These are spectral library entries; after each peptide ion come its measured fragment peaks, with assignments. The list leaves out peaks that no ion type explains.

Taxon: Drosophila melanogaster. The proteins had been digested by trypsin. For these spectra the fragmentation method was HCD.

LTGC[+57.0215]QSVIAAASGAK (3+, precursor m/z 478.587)
(115.087,9) "int AA-CO"
(129.103,46) "y1-H2O"
(130.087,17) "y1-NH3"
(143.082,14) "int AA"
(147.113,35) "y1"
(157.134,8) "int IA-CO"
(185.129,10) "int IA"
(187.145,7) "a2"
(197.129,7) "b2-H2O"
(201.124,15) "y2-NH3"
(215.140,9) "b2"
(218.151,11) "y2"
(275.173,17) "y3"
(362.205,26) "y4"
(432.192,7) "b4"
(433.243,32) "y5"
(504.280,59) "y6"
(560.253,8) "b5"
(575.317,100) "y7"
(629.274,14) "b6-H2O"
(647.286,9) "b6"
(688.402,64) "y8"
(728.344,11) "b7-H2O"
(746.354,14) "b7"
Confidence: 99%